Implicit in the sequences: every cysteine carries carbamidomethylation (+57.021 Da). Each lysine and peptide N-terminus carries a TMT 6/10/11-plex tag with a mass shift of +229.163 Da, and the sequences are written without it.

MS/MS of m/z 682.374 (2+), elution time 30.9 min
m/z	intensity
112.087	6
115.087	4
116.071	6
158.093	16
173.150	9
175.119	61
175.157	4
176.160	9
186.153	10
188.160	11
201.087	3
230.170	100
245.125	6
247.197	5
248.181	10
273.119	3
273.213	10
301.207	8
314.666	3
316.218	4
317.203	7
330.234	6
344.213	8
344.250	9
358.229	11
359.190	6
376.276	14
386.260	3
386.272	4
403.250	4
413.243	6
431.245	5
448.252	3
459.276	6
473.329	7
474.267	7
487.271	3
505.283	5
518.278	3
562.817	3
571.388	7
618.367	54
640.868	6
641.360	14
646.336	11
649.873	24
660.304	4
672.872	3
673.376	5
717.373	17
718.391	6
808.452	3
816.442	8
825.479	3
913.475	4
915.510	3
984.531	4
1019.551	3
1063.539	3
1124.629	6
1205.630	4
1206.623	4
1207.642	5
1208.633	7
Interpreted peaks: [(112.087, "Imm-R-17"), (158.093, "y1-17"), (175.119, "y1"), (230.170, "whole tag"), (273.213, "a1"), (301.207, "b1"), (330.234, "a2"), (358.229, "b2"), (359.190, "int TGIS"), (459.276, "b3"), (718.391, "b6"), (1063.539, "y11")]
Assignment: AGTTTGISAAER
Est. probability: 90%
Chemical formula: C53[13C]4H99N16[15N]O21
Bonds covered: 5 of 11
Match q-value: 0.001
Measured neutral mass: 1362.733 Da

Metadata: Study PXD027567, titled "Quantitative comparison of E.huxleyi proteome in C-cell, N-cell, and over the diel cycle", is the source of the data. The origin of the sample is Emiliania huxleyi. Cleaved with trypsin. Mass spectrometer: Q Exactive HF. Fragmentation method: HCD.